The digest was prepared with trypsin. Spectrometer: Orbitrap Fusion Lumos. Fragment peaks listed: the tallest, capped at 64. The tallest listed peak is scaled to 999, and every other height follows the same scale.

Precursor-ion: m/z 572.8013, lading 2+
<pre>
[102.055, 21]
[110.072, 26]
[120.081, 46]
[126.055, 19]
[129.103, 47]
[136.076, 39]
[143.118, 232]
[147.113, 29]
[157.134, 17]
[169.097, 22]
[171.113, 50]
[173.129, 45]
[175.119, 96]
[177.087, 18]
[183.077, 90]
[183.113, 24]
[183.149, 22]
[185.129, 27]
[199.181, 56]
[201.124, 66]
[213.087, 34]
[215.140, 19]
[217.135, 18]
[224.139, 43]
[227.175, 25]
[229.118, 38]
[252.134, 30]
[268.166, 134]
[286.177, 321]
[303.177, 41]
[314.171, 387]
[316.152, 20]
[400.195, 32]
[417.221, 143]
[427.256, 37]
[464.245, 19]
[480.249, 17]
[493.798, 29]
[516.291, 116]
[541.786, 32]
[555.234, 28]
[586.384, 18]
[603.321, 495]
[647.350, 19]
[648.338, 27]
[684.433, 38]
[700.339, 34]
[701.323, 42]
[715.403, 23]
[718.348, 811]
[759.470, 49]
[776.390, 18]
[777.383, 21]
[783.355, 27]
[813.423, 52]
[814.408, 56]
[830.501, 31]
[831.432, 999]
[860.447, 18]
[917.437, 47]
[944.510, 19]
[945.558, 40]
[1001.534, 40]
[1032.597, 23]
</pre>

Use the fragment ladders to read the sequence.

The neutral mass calculated from the precursor m/z 572.8013 and charge 2+ is 1143.588 Da.

y ions in order from the C-terminus, measured from water plus a proton (19.018):
y1 175.119: +156.101 = R
y2 303.177: +128.058 = Q
y3 417.221: +114.044 = N
y4 516.291: +99.070 = V
y5 603.321: +87.030 = S
y6 718.348: +115.027 = D
y7 831.432: +113.084 = L/I
y8 944.510: +113.078 = L/I
y9 1001.534: +57.024 = G
What is left from the last y ion to MH+: 143.06 = T with the terminal +42.01

b series, read from the N-terminus, beginning at a proton (1.007):
b 314.171: +313.164 = a gap, left open
b 427.256: +113.085 = L/I

Sequence matched: (ac)-TGILDSVNQR (theoretical mass 1143.588 Da). The steps do not tell L from I, so the letters chosen there are not shown by the ladders.

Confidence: 99%
Peaks accounted for: 143.12 [int GI-CO], 171.11 [int GI], 175.12 [y1], 183.08 [b2-H2O], 199.18 [int IL-CO], 201.12 [int LD-CO], 227.18 [int IL], 229.12 [int LD], 286.18 [a3], 303.18 [y2], 314.17 [b3], 316.15 [int LDS], 400.20 [y3-NH3], 417.22 [y3], 427.26 [b4], 464.25 [y8-NH3++], 516.29 [y4], 603.32 [y5], 700.34 [y6-H2O], 701.32 [y6-NH3], 718.35 [y6], 813.42 [y7-H2O], 814.41 [y7-NH3], 831.43 [y7], 944.51 [y8], 1001.53 [y9]